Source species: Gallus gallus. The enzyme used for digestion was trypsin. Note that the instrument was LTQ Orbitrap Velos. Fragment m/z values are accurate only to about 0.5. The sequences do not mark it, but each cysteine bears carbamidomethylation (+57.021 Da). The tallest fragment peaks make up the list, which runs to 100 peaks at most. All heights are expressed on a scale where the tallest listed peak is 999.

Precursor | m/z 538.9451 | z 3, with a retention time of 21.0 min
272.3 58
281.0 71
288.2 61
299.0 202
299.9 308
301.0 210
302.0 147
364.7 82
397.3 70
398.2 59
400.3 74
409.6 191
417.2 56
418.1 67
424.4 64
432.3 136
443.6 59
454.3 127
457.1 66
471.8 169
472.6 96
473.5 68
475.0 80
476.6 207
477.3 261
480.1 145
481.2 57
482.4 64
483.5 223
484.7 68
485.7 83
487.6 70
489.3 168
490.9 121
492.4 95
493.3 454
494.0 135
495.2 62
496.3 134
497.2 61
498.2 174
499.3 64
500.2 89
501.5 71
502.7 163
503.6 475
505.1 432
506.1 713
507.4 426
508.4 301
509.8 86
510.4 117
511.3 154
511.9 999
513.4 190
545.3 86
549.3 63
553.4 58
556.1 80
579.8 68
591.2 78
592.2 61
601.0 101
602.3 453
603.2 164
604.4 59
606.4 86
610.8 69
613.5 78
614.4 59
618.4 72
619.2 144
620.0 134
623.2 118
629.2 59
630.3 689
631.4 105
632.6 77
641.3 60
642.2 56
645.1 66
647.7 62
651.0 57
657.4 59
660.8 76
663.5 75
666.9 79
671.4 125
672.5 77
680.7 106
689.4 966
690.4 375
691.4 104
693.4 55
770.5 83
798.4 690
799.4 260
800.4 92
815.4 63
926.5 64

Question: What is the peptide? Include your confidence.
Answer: CLRAEPAKSGLCPR [99%]

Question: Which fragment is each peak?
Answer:
689.4: y6
798.4: b7
630.3: b5
493.3: y9^2
602.3: y5
507.4: b9^2
690.4: y6 iso1
799.4: b7 iso1
409.6: y7^2
603.2: y5 iso1
432.3: y3
671.4: y12^2 or y6-H2O
631.4: b5 iso1
545.3: y4
926.5: b8
272.3: y2

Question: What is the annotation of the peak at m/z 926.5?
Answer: At m/z 926.5: b8, corresponding to the first 8 residues (CLRAEPAK), charge 1+.

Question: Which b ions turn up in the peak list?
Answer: b5, b7, b8 and b9.

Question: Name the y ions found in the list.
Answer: y2, y3, y4, y5, y6, y7 and y9.

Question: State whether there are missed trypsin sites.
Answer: The peptide has 2, after R3 and K8.